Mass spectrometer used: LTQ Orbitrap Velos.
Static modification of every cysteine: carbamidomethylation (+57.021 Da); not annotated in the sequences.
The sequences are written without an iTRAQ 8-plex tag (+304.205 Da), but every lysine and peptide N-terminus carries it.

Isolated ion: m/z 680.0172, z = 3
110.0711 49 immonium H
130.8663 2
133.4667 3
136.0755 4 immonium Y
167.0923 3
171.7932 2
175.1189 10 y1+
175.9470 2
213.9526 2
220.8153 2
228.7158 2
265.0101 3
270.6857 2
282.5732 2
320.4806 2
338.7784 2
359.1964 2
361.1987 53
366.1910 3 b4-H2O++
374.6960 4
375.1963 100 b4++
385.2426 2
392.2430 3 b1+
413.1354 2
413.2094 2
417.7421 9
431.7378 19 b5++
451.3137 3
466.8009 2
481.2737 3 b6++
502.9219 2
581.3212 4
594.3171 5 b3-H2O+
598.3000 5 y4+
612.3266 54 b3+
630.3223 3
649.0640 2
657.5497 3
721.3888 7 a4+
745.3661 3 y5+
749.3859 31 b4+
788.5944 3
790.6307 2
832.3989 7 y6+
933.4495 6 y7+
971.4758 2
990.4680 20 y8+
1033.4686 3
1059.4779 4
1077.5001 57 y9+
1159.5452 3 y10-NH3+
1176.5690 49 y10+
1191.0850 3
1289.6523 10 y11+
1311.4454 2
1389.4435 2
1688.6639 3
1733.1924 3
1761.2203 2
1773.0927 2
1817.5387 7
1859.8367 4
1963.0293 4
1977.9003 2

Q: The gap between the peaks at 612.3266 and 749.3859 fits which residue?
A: Gap: 137.0593 | Match: histidine (H) | Residue mass: 137.0589

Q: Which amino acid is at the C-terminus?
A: R, arginine.

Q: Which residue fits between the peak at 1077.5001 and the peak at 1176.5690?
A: The gap comes to 99.0689. The residue that fits is valine (V), residue mass 99.0684.

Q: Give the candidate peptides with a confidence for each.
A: SYGHIVSGTSFFFER (99%)

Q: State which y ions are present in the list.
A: y1, y4, y5, y6, y7, y8, y9, y10 and y11.

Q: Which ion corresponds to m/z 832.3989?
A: The peak at m/z 832.3989 comes from y6+, that is, the last 6 residues (SFFFER), charge 1+.

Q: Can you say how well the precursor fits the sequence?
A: The expected m/z is 680.0160, making the error +1.7 ppm.